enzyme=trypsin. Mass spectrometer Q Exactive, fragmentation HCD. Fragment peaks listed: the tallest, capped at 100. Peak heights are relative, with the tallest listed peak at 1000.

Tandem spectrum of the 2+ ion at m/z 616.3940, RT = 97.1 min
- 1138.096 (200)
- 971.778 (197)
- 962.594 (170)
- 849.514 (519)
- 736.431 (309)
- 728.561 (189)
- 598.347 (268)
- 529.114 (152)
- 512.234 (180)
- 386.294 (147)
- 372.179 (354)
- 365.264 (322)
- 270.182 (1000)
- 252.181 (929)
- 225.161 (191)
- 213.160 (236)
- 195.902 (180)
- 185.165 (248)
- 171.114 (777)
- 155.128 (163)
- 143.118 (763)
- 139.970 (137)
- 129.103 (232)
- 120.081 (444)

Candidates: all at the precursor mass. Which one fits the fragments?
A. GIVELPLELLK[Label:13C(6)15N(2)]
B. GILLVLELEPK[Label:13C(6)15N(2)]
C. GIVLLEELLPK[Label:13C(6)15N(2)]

Option C, GIVLLEELLPK[Label:13C(6)15N(2)]. Compare the matched b and y ions: 4 for A, 4 for B and 8 for C.

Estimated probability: 99%
Fragment ions: 143.118: a2; 155.128: y1; 171.114: b2; 185.165: int IV-CO; 213.160: int IV; 252.181: y2; 270.182: b3; 365.264: y3; 372.179: int LEE; 736.431: y6; 849.514: y7; 962.594: y8